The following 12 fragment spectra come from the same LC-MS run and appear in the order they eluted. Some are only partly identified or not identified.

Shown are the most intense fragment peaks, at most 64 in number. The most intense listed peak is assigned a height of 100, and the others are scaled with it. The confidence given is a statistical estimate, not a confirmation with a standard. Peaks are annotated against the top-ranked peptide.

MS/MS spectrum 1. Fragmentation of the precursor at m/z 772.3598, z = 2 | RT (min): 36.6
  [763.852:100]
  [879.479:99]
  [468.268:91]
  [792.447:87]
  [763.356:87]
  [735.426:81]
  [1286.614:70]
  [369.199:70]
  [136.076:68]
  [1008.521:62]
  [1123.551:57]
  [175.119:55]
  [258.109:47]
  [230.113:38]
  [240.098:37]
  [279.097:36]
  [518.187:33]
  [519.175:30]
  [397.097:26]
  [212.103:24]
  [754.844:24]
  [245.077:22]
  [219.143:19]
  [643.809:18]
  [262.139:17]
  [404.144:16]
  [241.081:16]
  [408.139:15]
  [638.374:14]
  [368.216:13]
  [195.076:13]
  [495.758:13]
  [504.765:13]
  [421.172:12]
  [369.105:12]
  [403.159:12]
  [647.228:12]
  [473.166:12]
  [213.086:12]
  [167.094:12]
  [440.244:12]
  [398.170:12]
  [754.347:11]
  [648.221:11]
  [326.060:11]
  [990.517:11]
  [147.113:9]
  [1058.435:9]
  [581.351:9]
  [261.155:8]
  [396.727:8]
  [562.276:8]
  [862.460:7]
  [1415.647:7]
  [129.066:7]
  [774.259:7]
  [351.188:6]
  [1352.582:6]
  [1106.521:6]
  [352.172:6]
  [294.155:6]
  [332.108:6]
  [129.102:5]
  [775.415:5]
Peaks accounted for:
immonium Y: 136.076
y1: 175.119
internal-GPG: 212.103
a2: 230.113
b2-H2O: 240.098
b2-NH3: 241.081
internal-DE: 245.077
b2: 258.109
internal-YD: 279.097
internal-VH[Carbamidomethyl]: 294.155
internal-DES: 332.108
y2-H2O: 351.188
y2-NH3: 352.172
y6++: 368.216
y2: 369.199
y7++: 396.727
b3-H2O: 403.159
b3-NH3: 404.144
internal-EYD: 408.139
b3: 421.172
y8++: 440.244
y3: 468.268
y9-H2O++: 495.758
y9++: 504.765
b4-H2O: 518.187
b4-NH3: 519.175
y10++: 562.276
y4: 581.351
y5: 638.374
y11++: 643.809
b5-H2O: 647.228
b5-NH3: 648.221
y6: 735.426
p-H2O++: 763.356
p-NH3++: 763.852
y7-NH3: 775.415
y7: 792.447
y8-NH3: 862.460
y8: 879.479
y9-H2O: 990.517
y9: 1008.521
b10-H2O: 1058.435
y10-NH3: 1106.521
y10: 1123.551
y11: 1286.614
b12-NH3: 1352.582
y12: 1415.647
Proposed sequence: QEYDESGPGIVH[Carbamidomethyl]R
Est. probability: 0.90
Molecular formula: C65H98N20O24 | Calculated monoisotopic mass: 1542.7063 Da

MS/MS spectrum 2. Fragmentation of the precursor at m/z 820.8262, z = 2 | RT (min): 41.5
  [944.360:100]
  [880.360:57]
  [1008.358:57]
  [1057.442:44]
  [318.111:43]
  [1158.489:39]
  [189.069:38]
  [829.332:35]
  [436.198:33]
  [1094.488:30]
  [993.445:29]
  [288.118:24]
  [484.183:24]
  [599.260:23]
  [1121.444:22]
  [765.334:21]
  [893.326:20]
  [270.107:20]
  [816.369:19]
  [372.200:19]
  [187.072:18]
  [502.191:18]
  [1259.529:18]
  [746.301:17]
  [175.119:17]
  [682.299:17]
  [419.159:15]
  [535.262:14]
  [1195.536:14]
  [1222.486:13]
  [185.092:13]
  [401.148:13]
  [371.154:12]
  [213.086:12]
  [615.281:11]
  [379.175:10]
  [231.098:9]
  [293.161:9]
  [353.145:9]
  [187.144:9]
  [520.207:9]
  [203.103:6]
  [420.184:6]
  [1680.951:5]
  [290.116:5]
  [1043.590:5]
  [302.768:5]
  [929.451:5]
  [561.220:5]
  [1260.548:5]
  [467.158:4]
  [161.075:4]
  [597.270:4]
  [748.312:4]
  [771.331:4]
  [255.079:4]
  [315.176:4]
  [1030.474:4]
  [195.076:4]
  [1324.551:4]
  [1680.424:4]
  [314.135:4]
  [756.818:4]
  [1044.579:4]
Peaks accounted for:
a2: 161.075
y1: 175.119
b2: 189.069
internal-GET-H2O: 270.107
internal-GET: 288.118
a3: 290.116
y3-CH4SO: 315.176
b3: 318.111
y4-CH4SO: 372.200
y3: 379.175
b4-H2O: 401.148
b4: 419.159
y4: 436.198
b5-H2O: 502.191
b5: 520.207
y5-CH4SO: 535.262
y9++: 561.220
y5: 599.260
b6-H2O: 615.281
y13-H2O++: 746.301
b7: 748.312
y7-CH4SO: 829.332
y7: 893.326
y8-CH4SO: 944.360
y8: 1008.358
y9-CH4SO: 1057.442
y9: 1121.444
y10-CH4SO: 1158.489
y10: 1222.486
Proposed sequence: MGETTIDMM[Dioxidation]YGGM[Oxidation]R
Est. probability: 0.55
Lower-ranked matches: MGETTIDM[Dioxidation]MYGGM[Oxidation]R (confidence 0.35)
Too few site-determining ions to place the modification firmly.

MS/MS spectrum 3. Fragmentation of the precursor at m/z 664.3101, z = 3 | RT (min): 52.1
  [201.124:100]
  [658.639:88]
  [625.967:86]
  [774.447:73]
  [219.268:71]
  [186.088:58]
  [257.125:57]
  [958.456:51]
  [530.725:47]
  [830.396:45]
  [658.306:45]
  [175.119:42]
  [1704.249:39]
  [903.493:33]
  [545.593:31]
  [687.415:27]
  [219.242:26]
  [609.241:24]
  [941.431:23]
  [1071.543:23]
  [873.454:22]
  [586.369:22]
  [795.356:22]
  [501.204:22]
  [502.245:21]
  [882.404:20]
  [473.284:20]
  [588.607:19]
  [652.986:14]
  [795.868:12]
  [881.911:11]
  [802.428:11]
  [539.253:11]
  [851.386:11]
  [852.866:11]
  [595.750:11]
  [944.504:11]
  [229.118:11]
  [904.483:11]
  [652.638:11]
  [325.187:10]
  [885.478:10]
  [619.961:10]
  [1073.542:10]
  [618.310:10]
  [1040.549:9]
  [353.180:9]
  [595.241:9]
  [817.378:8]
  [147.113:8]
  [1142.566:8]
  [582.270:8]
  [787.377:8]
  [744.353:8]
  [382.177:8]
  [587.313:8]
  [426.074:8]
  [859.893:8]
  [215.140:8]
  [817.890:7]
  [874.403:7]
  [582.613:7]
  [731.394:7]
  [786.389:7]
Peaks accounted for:
y1: 175.119
a2: 201.124
b2: 229.118
y4: 473.284
y5: 586.369
b10++: 609.241
y16+++: 625.967
p-H2O+++: 658.306
p-NH3+++: 658.639
y6: 687.415
y7: 774.447
y14++: 817.378
y15++: 881.911
y8-H2O: 885.478
y8: 903.493
y9: 1040.549
Proposed sequence: DLEEANIQHESTLANLR with a calcium ion in place of two protons (+37.947 Da); the site is not settled
Est. probability: 0.90

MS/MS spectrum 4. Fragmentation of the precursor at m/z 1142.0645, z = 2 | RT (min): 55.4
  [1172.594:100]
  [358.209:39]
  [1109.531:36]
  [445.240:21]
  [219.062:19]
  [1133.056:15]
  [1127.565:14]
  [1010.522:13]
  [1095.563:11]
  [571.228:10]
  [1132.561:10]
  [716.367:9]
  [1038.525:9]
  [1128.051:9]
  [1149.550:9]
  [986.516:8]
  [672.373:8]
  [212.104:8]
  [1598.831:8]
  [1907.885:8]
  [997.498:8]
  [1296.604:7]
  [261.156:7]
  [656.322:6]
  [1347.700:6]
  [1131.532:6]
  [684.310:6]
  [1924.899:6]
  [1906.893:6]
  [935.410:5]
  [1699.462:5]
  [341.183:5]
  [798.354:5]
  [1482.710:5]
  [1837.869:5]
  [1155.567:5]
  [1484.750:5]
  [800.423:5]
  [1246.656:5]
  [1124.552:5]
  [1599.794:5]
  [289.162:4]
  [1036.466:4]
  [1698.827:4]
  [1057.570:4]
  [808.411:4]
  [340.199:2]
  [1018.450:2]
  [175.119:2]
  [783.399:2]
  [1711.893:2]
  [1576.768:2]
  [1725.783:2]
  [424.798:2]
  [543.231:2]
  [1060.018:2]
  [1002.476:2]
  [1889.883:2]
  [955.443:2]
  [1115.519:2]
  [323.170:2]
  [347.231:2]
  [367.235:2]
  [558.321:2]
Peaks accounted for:
internal-PN: 212.104
y2: 261.156
y3-H2O: 340.199
y3-NH3: 341.183
y3: 358.209
y4: 445.240
a6: 543.231
y5: 558.321
b6: 571.228
y6: 672.373
b7: 684.310
y7-NH3: 783.399
b8: 798.354
y7: 800.423
b9: 935.410
y8: 986.516
b18-H2O++: 1002.476
y18++: 1010.522
b10-H2O: 1018.450
b10: 1036.466
b11-H2O: 1131.532
p-H2O++: 1132.561
p-NH3++: 1133.056
b11: 1149.550
y10: 1246.656
b12: 1296.604
y11: 1347.700
b13: 1482.710
y12: 1484.750
y13: 1598.831
y14: 1711.893
b16: 1837.869
b17-H2O: 1906.893
b17-NH3: 1907.885
b17: 1924.899
Proposed sequence: FN[Deamidated]GGGHINHTIFWQNLSPNK picked at isotope +1
Est. probability: 0.90
Molecular formula: C104H148N30O29 | Calculated monoisotopic mass: 2281.1028 Da | Organism: Drosophila melanogaster

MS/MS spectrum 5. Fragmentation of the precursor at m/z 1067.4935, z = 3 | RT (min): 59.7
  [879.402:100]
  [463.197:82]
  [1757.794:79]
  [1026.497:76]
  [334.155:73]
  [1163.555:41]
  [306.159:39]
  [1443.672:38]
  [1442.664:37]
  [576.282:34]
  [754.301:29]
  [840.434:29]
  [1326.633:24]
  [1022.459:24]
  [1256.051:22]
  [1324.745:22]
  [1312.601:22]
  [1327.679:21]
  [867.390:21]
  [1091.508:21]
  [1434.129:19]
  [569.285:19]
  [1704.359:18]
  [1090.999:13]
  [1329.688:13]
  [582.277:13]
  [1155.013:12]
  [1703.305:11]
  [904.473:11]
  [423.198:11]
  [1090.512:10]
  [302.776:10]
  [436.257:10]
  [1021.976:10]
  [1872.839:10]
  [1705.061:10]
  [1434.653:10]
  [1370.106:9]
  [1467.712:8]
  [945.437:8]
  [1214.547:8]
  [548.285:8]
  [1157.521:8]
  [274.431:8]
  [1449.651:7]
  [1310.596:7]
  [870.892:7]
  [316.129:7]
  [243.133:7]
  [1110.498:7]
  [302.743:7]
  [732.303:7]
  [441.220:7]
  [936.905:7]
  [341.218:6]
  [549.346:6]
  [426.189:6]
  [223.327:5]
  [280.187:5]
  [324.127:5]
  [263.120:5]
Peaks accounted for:
internal-EI: 243.133
a2: 306.159
internal-WE: 316.129
b2: 334.155
internal-HGID: 423.198
y3: 441.220
b3: 463.197
a4: 548.285
y4: 569.285
b4: 576.282
y10++: 582.277
y7: 840.434
y15-NH3++: 870.892
y15++: 879.402
y16++: 936.905
y18++: 1021.976
y9: 1026.497
y19++: 1090.512
y20++: 1155.013
b9: 1157.521
y10: 1163.555
b10: 1214.547
y22++: 1256.051
y23++: 1312.601
y11: 1326.633
b12: 1442.664
b12 13C: 1443.672
y15: 1757.794
y16: 1872.839
Proposed sequence: FWEIISDEHGIDPNGYYHGESALQHER picked at isotope +1
Est. probability: 0.99
Molecular formula: C143H199N39O46 | Calculated monoisotopic mass: 3198.4431 Da | Organism: Drosophila melanogaster

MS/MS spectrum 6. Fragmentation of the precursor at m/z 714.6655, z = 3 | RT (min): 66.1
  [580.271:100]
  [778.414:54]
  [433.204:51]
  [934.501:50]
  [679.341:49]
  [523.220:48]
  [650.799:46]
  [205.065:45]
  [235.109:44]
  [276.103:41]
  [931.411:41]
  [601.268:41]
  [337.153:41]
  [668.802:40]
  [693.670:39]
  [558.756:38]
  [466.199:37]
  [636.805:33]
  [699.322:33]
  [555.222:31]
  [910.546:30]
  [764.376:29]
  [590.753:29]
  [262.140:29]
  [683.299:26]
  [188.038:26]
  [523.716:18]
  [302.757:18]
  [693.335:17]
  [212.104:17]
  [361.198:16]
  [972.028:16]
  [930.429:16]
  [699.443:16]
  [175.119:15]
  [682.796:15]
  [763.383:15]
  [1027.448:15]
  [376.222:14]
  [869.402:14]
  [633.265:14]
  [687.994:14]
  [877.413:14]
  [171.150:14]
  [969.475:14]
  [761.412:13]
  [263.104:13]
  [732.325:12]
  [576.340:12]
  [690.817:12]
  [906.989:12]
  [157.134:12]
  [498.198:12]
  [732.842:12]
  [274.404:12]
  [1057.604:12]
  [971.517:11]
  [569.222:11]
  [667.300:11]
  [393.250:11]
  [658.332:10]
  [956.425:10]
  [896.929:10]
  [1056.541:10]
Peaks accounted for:
b2: 205.065
b3-CH4SO: 212.104
y2: 262.140
b3: 276.103
y4: 433.204
y5: 580.271
y12++: 650.799
y6: 679.341
y13-NH3++: 690.817
p-CH4SO+++: 693.335
p-CH4SO+++ 13C: 693.670
y13++: 699.322
y7: 778.414
y16++: 877.413
y9: 934.501
y18++: 969.475
Proposed sequence: GM[Oxidation]ALNLEPDNVGVVVFGNDK, carrying a calcium ion in place of two protons (+37.947 Da) at an undetermined site
Est. probability: 0.90
Organism: Drosophila melanogaster

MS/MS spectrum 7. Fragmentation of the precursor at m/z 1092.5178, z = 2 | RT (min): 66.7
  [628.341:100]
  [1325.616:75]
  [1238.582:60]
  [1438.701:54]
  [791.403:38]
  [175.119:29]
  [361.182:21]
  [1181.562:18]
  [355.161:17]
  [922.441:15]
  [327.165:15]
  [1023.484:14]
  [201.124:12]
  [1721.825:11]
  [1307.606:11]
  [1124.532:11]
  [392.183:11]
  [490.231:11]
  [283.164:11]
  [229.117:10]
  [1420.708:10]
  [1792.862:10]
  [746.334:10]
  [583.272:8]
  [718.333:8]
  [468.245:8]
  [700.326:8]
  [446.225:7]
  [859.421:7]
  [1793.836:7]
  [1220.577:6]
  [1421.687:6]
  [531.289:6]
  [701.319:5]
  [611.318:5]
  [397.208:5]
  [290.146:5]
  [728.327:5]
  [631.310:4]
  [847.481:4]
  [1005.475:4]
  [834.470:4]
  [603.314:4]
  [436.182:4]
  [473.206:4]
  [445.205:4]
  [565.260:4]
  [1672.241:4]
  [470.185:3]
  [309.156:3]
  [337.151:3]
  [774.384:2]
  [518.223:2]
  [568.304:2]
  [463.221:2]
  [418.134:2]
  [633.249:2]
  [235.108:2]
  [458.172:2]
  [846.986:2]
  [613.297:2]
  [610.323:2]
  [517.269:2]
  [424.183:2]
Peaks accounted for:
y1: 175.119
a2: 201.124
b2: 229.117
internal-YA: 235.108
y2: 290.146
internal-AN[Ammonia-loss]SV: 355.161
y3: 361.182
b3: 392.183
internal-N[Ammonia-loss]SVL: 397.208
b4-H2O: 445.205
b4: 463.221
y5: 531.289
y6-H2O: 610.323
y6-NH3: 611.318
y6: 628.341
b7-H2O: 728.327
b7: 746.334
y7-NH3: 774.384
y7: 791.403
b8: 859.421
y8: 922.441
y9-H2O: 1005.475
y9: 1023.484
y10: 1124.532
y11: 1181.562
y12-H2O: 1220.577
y12: 1238.582
y13-H2O: 1307.606
y13: 1325.616
y14-NH3: 1421.687
y14: 1438.701
y17: 1721.825
y18: 1792.862
Proposed sequence: DLYAN[Ammonia-loss]SVLSGGTTMYPGIADR
Est. probability: 0.70
Lower-ranked matches: other (confidence 0.30)

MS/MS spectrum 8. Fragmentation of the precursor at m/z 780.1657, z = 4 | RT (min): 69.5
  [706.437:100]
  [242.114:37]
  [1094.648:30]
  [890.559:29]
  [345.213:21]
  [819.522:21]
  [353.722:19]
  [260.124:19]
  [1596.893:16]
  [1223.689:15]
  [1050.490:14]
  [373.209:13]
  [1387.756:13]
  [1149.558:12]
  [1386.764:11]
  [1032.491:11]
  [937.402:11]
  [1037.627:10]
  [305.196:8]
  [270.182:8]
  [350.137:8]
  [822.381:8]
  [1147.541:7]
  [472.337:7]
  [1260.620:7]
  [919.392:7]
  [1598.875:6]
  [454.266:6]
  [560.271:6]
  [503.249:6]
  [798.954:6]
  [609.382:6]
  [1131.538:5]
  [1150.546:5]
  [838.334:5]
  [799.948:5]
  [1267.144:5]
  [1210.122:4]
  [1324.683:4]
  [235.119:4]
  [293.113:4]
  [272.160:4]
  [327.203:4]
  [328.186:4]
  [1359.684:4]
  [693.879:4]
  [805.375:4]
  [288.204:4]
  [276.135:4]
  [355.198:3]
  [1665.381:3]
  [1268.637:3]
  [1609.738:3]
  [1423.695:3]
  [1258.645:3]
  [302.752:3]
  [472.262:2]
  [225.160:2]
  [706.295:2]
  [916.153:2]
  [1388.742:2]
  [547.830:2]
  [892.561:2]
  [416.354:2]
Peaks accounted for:
internal-PH: 235.119
b3-H2O: 242.114
b3: 260.124
internal-GIV: 270.182
internal-TGI: 272.160
internal-GFA: 276.135
y2: 288.204
internal-YE: 293.113
y5++: 305.196
y6-NH3++: 345.213
internal-YEG: 350.137
y6++: 353.722
b4-H2O: 355.198
b4: 373.209
b5-H2O: 454.266
internal-PIYE: 503.249
y10++: 547.830
internal-PIYEG: 560.271
y5: 609.382
y12++: 693.879
y6: 706.437
y14++: 798.954
y7: 819.522
y8: 890.559
y9: 1037.627
y10: 1094.648
y23-NH3++: 1210.122
y11: 1223.689
y24-NH3++: 1258.645
y24++: 1267.144
y12: 1386.764
y12 13C: 1387.756
y14: 1596.893
Proposed sequence: TTGIVLD[Dehydrated]SGDGVSHTVPIYEGFALPHAILR
Est. probability: 0.15
Lower-ranked matches: TTGIVLDSGD[Dehydrated]GVSHTVPIYEGFALPHAILR (confidence 0.15); other (confidence 0.70)
Too few site-determining ions to place the modification firmly.

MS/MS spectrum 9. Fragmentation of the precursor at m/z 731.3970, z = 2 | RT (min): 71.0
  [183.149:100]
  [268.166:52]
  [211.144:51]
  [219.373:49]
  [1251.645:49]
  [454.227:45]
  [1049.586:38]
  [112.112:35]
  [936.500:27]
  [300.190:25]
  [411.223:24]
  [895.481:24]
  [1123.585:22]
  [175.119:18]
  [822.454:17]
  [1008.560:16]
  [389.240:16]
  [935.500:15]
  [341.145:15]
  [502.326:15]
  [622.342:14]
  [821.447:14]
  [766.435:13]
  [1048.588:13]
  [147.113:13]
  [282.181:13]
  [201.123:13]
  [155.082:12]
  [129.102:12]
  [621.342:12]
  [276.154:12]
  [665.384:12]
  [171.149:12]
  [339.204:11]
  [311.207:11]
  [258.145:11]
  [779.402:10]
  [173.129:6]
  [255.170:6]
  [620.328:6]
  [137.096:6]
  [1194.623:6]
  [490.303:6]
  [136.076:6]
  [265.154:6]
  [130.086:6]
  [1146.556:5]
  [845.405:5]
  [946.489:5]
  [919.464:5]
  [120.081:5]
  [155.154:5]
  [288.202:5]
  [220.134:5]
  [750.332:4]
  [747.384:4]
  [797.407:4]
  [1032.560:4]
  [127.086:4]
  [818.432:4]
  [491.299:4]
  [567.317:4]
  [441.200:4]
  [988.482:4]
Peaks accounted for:
a1: 112.112
y1-H2O: 129.102
y1-NH3: 130.086
immonium Y: 136.076
y1: 147.113
a2: 183.149
b2: 211.144
y2-H2O: 258.145
b3: 268.166
y2: 276.154
a4: 311.207
b4: 339.204
y3: 389.240
b5: 454.227
y4: 502.326
b6: 567.317
y5: 665.384
y6: 766.435
b8-H2O: 779.402
b8: 797.407
y7: 895.481
y8: 1008.560
y9: 1123.585
y10: 1194.623
y11: 1251.645
Proposed sequence: [Delta:H(2)C(2)]-LAGADIETYLLEK
Est. probability: 0.85
Lower-ranked matches: other (confidence 0.15)
Calculated monoisotopic mass: 1460.7763 Da

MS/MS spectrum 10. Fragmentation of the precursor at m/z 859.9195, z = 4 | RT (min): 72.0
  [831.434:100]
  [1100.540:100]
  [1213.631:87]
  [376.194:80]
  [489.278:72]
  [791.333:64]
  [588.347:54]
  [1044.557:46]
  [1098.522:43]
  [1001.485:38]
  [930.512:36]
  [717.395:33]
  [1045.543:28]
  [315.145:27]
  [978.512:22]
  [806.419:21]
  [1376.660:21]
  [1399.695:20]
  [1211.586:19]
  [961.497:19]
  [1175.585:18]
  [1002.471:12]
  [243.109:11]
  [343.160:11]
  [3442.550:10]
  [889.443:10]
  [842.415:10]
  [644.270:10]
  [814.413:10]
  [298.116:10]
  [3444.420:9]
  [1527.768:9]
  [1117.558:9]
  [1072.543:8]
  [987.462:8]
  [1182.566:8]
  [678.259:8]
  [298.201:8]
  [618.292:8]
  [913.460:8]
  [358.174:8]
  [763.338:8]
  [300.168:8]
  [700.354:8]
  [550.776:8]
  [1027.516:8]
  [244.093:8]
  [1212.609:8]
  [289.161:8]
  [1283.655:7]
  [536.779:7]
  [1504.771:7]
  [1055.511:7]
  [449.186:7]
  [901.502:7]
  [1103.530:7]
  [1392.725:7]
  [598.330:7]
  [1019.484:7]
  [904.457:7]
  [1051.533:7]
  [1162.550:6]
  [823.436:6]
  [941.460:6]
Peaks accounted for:
internal-NE: 244.093
y2: 289.161
internal-WQ: 315.145
internal-VNE: 343.160
y3: 376.194
y4: 489.278
b9++: 550.776
y5: 588.347
b5: 644.270
b11++: 700.354
y6: 717.395
a6: 763.338
b6: 791.333
y7-NH3: 814.413
y7: 831.434
y8-NH3: 913.460
y8: 930.512
b8: 1001.485
y9-NH3: 1027.516
y9: 1044.557
a9: 1072.543
b9: 1100.540
y10: 1175.585
b10: 1213.631
y12: 1376.660
b11: 1399.695
b12: 1527.768
Proposed sequence: LYDDHFPLVIWQTGSGTQSNMNVNEVISNR picked at isotope +2
Est. probability: 0.98
Molecular formula: C150H228N42O49S | Calculated monoisotopic mass: 3433.6361 Da | Organism: Drosophila melanogaster

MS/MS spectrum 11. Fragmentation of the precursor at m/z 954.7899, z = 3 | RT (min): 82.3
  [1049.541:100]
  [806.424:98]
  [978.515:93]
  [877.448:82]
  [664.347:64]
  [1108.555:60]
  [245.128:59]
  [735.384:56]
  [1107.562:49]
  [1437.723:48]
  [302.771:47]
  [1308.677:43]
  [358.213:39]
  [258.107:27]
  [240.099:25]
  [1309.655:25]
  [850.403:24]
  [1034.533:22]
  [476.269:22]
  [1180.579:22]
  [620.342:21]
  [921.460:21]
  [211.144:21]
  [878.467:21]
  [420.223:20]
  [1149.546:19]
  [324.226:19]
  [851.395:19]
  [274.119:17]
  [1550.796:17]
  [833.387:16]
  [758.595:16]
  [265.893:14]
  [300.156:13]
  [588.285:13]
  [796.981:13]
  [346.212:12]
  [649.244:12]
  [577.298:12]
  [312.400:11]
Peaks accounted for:
internal-EQ-H2O: 240.099
internal-EQ: 258.107
internal-LC[Carbamidomethyl]: 274.119
internal-ALD: 300.156
y4: 476.269
b4: 588.285
y6: 664.347
y7: 735.384
y8: 806.424
b6-NH3: 833.387
b6: 850.403
y9: 877.448
b7: 921.460
y10: 978.515
b8: 1034.533
y11: 1049.541
b9: 1149.546
y12: 1180.579
y13: 1309.655
Proposed sequence: EK[Carbamidomethyl]LC[Carbamidomethyl]YVALDFEQEMATAAASTSLEK
Est. probability: 0.65
Lower-ranked matches: E[Carbamidomethyl]KLC[Carbamidomethyl]YVALDFEQEMATAAASTSLEK (confidence 0.10); other (confidence 0.25)
Too few site-determining ions to place the modification firmly.

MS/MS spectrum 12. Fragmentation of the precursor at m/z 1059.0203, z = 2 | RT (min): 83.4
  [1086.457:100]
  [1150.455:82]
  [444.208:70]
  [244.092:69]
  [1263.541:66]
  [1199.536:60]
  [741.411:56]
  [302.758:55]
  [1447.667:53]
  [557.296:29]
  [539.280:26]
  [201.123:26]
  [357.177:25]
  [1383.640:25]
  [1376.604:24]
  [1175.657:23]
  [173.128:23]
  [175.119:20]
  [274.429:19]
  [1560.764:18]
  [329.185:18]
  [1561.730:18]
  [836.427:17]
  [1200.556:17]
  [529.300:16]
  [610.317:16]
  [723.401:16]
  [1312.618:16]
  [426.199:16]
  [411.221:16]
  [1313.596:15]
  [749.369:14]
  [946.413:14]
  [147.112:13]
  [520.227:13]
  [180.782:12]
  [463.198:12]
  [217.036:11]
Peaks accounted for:
y1: 147.112
a2: 173.128
b2: 201.123
internal-QD: 244.092
b3: 329.185
internal-LQD: 357.177
b4-H2O: 426.199
b4: 444.208
y4: 520.227
a5: 529.300
b5-H2O: 539.280
b5: 557.296
b7-H2O: 723.401
b7: 741.411
y8: 946.413
y10-CH4SO: 1086.457
y10: 1150.455
y11-CH4SO: 1199.536
y11: 1263.541
y12: 1376.604
y13: 1447.667
y14: 1560.764
Proposed sequence: SLQDIIAILGM[Oxidation]D[Dehydrated]ELSEEDK
Est. probability: 0.55
Lower-ranked matches: SLQDIIAILGM[Oxidation]DE[Dehydrated]LSEEDK (confidence 0.15); SLQDIIAILGM[Oxidation]DELS[Dehydrated]EEDK (confidence 0.15); other (confidence 0.15)
Too few site-determining ions to place the modification firmly.

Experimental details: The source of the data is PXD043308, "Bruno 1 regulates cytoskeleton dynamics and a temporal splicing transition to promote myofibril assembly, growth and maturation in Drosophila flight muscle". Taxonomy: Drosophila melanogaster. Sample details: material: flight muscle. Protease used: trypsin. Fragment spectra were generated by HCD and measured on Q Exactive HF.